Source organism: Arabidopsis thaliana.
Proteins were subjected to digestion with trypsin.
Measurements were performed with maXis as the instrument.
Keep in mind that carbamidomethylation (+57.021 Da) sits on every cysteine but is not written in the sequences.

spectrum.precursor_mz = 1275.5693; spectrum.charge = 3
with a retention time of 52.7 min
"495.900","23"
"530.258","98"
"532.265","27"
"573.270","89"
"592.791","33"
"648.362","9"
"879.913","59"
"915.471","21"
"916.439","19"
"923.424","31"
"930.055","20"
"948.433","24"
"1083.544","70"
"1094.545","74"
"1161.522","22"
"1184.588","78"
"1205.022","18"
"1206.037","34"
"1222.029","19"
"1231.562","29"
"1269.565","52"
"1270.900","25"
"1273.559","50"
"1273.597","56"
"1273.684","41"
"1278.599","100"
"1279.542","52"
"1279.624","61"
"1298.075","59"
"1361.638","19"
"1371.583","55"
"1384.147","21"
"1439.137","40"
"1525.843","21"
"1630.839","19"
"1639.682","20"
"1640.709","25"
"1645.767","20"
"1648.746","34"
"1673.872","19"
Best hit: ATDWVFNNPNASVSDM(ox)DVSSSNSAQTPAQSGLPDGGGK [90%]
PTMs: oxidation on M16; Matched intensity: 44%; Bonds covered: 11 of 37; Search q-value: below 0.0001; Order not fixed by the main ion series: A1-V5, F6-N8, P9-A11, S12-V13, D15-V18, S20-Q25, P27-A28, Q29-L32, P33-K38
Identified fragments: 530.258 = y6 | 573.270 = b5 | 592.791 = y13(2+) | 879.913 = y19(2+) | 915.471 = y10 | 923.424 = y20(2+) | 948.433 = b8 | 1083.544 = y12 | 1161.522 = y24(2+) | 1184.588 = y13 | 1205.022 = y25(2+) | 1269.565 = precursor-H2O(3+) | 1298.075 = y27(2+) | 1439.137 = y30(2+)